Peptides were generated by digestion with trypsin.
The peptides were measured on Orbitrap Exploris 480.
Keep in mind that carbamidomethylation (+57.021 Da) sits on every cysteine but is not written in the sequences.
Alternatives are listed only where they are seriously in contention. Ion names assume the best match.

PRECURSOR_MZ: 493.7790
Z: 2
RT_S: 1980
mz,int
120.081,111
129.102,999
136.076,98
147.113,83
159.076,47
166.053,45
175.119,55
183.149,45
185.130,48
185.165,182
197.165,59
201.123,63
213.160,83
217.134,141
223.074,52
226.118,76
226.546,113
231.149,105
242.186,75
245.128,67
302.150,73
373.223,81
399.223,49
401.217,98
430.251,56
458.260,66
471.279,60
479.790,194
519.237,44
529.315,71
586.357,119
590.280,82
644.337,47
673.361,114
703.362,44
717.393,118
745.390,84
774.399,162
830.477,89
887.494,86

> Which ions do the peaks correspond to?
129.102 y_1-H2O; 147.113 y_1; 185.165 a_2; 213.160 b_2; 519.237 y_5; 590.280 y_6; 703.362 y_7; 774.399 y_8

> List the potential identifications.
1) VIAIAGAEDK (confidence 0.99)